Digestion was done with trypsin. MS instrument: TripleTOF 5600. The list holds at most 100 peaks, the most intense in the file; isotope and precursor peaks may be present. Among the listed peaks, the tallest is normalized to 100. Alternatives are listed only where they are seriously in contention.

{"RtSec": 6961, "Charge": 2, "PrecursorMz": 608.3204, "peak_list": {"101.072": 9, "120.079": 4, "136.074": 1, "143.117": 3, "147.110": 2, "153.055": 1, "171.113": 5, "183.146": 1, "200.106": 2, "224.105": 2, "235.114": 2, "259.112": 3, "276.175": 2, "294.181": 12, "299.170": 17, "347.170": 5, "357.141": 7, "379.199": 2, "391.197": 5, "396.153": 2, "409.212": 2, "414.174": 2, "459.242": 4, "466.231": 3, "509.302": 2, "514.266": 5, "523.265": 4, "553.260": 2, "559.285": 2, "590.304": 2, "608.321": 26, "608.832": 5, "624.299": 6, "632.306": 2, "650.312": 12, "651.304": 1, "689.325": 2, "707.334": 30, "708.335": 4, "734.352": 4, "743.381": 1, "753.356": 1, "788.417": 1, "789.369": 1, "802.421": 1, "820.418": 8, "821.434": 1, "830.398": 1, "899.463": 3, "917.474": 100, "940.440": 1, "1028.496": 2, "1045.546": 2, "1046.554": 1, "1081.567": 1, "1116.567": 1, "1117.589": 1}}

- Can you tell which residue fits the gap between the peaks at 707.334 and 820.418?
  A gap of 113.084 fits leucine or isoleucine (L/I), residue mass 113.084.

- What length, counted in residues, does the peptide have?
  Peptide length = 12 residues.

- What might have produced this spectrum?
  VAQPLGPSGDFK (prob. 0.99)

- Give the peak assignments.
    101.072 Q immonium
  120.079 F immonium
  143.117 a2
  147.110 y1
  171.113 b2
  294.181 y2
  299.170 b3
  357.141 internal PSGD
  379.199 b4-17
  391.197 y3-18
  409.212 y3
  459.242 y9^2+
  466.231 y4
  509.302 b5
  514.266 y10-18^2+
  523.265 y10^2+
  553.260 y5
  608.321 precursor^2+
  632.306 y6-18
  650.312 y6
  689.325 y7-18
  707.334 y7
  708.335 y7 isotope
  802.421 y8-18
  820.418 y8
  899.463 y9-18
  917.474 y9
  1028.496 y10-17
  1045.546 y10
  1046.554 y10 isotope
  1116.567 y11

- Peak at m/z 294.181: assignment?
  The identity of the m/z 294.181 peak is y2: the last 2 residues (FK), charge 1+.

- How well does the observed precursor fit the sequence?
  Referenced to the computed m/z of 608.3220, the error is -2.7 ppm.

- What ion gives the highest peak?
  The peak at m/z 917.474 belongs to y9, i.e. the last 9 residues (PLGPSGDFK), charge 1+.